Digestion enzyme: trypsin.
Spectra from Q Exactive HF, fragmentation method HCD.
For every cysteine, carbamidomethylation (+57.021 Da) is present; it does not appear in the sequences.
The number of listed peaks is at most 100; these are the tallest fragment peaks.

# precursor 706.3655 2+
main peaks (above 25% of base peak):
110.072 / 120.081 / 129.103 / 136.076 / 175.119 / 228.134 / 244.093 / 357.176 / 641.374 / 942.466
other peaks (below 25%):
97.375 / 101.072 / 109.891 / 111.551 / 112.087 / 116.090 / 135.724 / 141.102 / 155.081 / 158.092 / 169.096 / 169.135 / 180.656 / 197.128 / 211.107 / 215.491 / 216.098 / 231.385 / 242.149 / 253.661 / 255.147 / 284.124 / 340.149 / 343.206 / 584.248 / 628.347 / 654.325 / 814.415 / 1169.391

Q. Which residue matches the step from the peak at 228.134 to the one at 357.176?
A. The spacing comes out at 129.042. That corresponds to glutamate (E), residue mass 129.043.

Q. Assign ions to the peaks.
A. 175.119 (y1 +R), 343.206 (y3 +AP), 628.347 (y6 +GEV), 814.415 (y8 +GE), 942.466 (y9 +Q), 228.134 (b2 +IN), 357.176 (b3 +E), 158.092 (y1-NH3), 255.147 (y2-NH3), 211.107 (b2-NH3), 340.149 (b3-NH3), 244.093 (int. GEG), 101.072 (immonium Q), 112.087 (immonium R-NH3)

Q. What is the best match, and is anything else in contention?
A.
1. INELQGEGEVAPR (99%)

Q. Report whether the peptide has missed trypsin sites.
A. Zero.

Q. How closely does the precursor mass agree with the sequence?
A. Referenced to the computed m/z of 706.3624, the error is +4.3 ppm.

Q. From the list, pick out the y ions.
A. y1, y3, y6, y8 and y9.

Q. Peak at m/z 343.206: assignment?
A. For m/z 343.206, the assignment is y3: the last 3 residues (APR), charge 1+.